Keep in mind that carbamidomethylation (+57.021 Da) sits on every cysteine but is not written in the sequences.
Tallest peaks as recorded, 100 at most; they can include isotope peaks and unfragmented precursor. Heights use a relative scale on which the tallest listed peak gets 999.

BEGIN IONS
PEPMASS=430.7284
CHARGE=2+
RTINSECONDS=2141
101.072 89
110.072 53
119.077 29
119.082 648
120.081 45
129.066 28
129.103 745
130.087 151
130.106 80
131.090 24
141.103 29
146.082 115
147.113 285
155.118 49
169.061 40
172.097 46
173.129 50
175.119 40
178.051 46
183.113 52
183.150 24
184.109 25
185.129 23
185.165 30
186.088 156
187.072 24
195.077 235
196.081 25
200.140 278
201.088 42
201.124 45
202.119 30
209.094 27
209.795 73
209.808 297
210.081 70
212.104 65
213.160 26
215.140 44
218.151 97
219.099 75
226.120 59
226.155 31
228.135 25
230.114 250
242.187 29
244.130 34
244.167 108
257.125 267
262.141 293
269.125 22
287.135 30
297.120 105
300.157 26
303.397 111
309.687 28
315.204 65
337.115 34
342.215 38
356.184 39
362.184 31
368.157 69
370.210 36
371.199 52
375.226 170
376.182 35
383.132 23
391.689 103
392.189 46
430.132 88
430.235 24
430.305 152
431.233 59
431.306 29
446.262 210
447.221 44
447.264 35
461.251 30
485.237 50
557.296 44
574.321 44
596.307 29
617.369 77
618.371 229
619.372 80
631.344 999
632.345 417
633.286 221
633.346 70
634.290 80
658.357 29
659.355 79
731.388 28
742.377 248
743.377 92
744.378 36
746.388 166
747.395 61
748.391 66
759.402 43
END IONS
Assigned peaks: 631.344 y6, 129.103 y1-H2O, 632.345 y6 isotope, 262.141 y2, 147.113 y1, 257.125 internal-GQA, 230.114 b2, 742.377 y7-NH3, 446.262 y4, 375.226 y3, 130.087 y1-NH3, 743.377 y7-NH3 isotope, 101.072 immonium Q, 130.106 y1-H2O isotope, 633.346 y6 2nd isotope, 212.104 b2-H2O, 371.199 y7-H2O²⁺, 574.321 y5, 557.296 y5-NH3, 759.402 y7, 744.378 y7-NH3 2nd isotope, 370.210 internal-GQAL, 447.264 y4 isotope, 244.130 y2-H2O, 287.135 b3, 202.119 a2, 300.157 internal-ALD, 131.090 y1-NH3 isotope, 269.125 b3-H2O
Ranking: {"TQGQALDK": 0.99}
Mods: none | Formula: C35H61N11O14 | Monoisotopic mass: 859.4399 Da | Mass error: +2.7 ppm | Explained intensity: 47% | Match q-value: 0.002 | From protein: Malate dehydrogenase (Mdh1, Q8MQS7) | Taxon: Drosophila melanogaster | Observed mass: 859.442 Da | Residues whose order the peaks leave open: none

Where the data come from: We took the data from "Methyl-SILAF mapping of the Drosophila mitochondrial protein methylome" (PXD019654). Source species: Drosophila melanogaster. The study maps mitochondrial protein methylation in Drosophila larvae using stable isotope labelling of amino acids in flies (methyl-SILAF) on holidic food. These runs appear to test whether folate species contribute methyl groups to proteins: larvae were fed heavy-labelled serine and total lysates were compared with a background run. Proteins were digested with trypsin. Acquired with HCD fragmentation.